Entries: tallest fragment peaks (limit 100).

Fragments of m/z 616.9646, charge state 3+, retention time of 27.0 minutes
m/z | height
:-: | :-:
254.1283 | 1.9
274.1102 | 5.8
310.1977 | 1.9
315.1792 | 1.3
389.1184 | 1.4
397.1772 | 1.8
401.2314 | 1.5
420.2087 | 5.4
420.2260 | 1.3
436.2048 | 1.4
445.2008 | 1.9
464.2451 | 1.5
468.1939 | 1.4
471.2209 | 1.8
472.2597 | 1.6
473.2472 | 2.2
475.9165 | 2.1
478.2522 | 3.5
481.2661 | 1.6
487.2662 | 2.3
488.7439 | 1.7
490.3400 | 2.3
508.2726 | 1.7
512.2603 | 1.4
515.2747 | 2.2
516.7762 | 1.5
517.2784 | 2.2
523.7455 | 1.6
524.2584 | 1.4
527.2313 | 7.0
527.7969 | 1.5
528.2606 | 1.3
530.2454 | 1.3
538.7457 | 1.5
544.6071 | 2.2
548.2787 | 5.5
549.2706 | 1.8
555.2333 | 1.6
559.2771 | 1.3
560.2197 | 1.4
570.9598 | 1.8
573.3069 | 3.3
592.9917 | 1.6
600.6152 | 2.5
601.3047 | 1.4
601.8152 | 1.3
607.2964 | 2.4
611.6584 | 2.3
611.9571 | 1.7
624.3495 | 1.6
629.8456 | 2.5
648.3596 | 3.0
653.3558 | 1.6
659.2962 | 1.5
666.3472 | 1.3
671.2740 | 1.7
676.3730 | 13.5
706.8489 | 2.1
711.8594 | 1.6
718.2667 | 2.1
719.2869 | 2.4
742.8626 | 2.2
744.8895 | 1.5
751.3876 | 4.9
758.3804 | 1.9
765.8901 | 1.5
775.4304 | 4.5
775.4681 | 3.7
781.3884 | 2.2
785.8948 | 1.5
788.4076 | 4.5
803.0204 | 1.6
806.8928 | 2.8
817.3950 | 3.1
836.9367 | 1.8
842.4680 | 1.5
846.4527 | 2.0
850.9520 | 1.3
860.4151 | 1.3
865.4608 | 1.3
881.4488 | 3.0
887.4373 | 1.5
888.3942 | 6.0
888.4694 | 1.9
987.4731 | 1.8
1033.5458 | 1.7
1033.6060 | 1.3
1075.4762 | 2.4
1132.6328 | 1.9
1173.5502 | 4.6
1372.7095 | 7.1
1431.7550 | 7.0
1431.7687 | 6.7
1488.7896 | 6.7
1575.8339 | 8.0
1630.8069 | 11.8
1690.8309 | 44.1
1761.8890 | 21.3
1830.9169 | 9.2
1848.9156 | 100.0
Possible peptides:
1. SADSGHYVAWVKQESGK (confident, 99%)
Explained intensity: 58%
Bond coverage: 12 of 16
Neutral mass: 1847.872 Da
Order not fixed by the main ion series: H6-Y7, E14-K17
Annotation: 274.1102 b3+, 420.2087 y4+, 472.2597 y8-H2O++, 481.2661 y8++, 508.2726 y9-NH3++, 516.7762 y9++, 548.2787 y5+, 676.3730 y6+, 706.8489 b13-NH3++, 718.2667 b7+, 744.8895 y13++, 775.4304 y7+, 788.4076 y14++, 881.4488 y16++, 888.3942 b9+, 1173.5502 b11+, 1431.7550 y12+, 1488.7896 y13+, 1575.8339 y14+, 1690.8309 y15+, 1761.8890 y16+, 1848.9156 precursor+

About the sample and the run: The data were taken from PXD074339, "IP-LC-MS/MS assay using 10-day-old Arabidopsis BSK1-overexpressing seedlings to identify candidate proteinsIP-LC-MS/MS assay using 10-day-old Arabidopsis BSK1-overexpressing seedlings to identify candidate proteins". Sampled organism(s): Arabidopsis thaliana. Experimental condition: material: seedlings; time: 10 days; extract: anti-GFP immunoprecipitation. Enzymatic digestion was performed using trypsin. Peptides were fragmented with CID and the spectra were recorded on timsTOF Pro.